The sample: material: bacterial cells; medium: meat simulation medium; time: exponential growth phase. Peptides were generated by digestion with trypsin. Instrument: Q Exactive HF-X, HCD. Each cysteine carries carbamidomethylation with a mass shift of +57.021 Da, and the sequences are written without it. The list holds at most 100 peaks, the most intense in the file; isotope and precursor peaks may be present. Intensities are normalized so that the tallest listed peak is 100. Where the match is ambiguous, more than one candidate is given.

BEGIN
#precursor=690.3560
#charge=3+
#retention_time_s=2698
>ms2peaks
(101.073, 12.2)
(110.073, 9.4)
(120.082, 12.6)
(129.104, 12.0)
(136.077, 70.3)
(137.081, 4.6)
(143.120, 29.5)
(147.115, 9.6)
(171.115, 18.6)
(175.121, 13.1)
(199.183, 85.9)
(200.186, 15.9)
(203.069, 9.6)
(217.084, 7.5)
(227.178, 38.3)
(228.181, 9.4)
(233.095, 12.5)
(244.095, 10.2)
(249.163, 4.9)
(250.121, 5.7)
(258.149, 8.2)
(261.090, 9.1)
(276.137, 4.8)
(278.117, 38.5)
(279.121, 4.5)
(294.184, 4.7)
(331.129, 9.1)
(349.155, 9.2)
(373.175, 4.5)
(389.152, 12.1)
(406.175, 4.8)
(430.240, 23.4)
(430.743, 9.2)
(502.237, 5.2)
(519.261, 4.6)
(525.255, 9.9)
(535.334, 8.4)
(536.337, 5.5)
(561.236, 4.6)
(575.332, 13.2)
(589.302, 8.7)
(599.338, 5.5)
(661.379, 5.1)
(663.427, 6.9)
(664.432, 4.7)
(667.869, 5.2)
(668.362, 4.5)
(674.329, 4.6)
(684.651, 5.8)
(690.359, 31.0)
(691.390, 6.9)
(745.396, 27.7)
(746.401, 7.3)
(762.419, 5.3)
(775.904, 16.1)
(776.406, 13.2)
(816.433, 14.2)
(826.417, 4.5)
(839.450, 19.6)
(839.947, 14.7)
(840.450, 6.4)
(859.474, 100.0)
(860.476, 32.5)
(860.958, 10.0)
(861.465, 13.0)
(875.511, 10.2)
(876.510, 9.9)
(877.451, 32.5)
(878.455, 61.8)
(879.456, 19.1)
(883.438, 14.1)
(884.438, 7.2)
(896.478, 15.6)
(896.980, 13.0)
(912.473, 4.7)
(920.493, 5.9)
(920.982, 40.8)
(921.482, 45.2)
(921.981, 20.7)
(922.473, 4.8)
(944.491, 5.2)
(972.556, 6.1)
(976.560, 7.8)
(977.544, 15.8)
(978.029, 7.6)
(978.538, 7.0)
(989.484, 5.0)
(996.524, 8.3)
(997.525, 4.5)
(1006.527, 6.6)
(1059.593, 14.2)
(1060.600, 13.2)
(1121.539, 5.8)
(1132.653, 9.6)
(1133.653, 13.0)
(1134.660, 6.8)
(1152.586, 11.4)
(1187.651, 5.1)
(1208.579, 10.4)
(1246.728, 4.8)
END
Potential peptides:
- YNAGITDFQSIPTSEAAKR (99%)
Mods: none
Elemental formula: C90H141N25O31
Error: +11.4 ppm
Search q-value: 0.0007
Protein's organism: Carnobacterium maltaromaticum
Measured neutral mass: 2068.046 Da
Interpreted peaks: {"101.073": "imm Q", "120.082": "imm F", "136.077": "imm Y", "137.081": "imm Y isotope", "175.121": "y1+", "250.121": "a2+", "261.090": "b2-NH3+", "278.117": "b2+", "279.121": "b2+ isotope", "349.155": "b3+", "389.152": "b4-NH3+", "406.175": "b4+", "430.240": "y8++", "430.743": "y8++ isotope", "502.237": "b5-NH3+", "519.261": "b5+", "667.869": "y12++", "690.359": "precursor+++", "745.396": "y7-NH3+", "746.401": "y7-NH3+ isotope", "762.419": "y7+", "775.904": "y14++", "776.406": "y14++ isotope", "859.474": "y8+", "860.476": "y8+ isotope", "860.958": "y16++", "861.465": "y16++ isotope", "896.478": "y17++", "896.980": "y17++ isotope", "944.491": "y18-H2O++", "972.556": "y9+", "1059.593": "y10+", "1060.600": "y10+ isotope", "1187.651": "y11+"}